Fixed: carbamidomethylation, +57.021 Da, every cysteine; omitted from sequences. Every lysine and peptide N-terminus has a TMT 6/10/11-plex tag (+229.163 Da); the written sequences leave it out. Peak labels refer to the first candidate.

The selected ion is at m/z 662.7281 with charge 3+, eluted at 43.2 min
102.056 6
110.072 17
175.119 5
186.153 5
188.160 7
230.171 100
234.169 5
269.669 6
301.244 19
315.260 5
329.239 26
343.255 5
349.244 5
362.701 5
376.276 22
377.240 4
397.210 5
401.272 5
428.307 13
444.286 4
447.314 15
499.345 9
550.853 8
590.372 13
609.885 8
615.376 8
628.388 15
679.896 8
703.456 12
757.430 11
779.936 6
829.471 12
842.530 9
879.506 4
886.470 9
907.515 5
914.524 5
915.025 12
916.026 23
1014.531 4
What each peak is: 376.276 = y1 +K, 447.314 = y2 +A, 590.372 = y3 +E[Methyl], 703.456 = y4 +L, 550.853 = y7²⁺ +QLR, 615.376 = y8²⁺ +E, 679.896 = y9²⁺ +E, 779.936 = y11²⁺ +AE, 829.471 = y12²⁺ +V, 329.239 = b1 +V, 428.307 = b2 +V, 499.345 = b3 +A, 628.388 = b4 +E, 757.430 = b5 +E, 886.470 = b6 +E, 1014.531 = b7 +Q, 842.530 = y5-NH3, 301.244 = a1, 102.056 = E immonium, 230.171 = whole tag
Matches:
* VVAEEEQLRLE[Methyl]AK, very likely
Modifications: methylation on E11
Molecular formula: C82[13C]8H154N20[15N]2O27
Calculated monoisotopic mass: 1985.1563 Da
Precursor error: +3.1 ppm
Explained intensity: 70%
Bond coverage: 11 of 12
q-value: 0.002
Measured neutral mass: 1985.162 Da

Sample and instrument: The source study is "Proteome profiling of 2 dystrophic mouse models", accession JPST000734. Species of origin: Mus musculus. Conditions of this sample: strain: C57BL/6 background; material: tibialis anterior muscle; health: mixed: healthy and Duchenne muscular dystrophy models; time: 16 weeks of age; multiplexed genotypes: wild type, mdx, mdx52 (3 mice each); fraction: IEF fraction 70. Proteins were proteolysed with trypsin. Instrument = Q Exactive; fragmentation = HCD.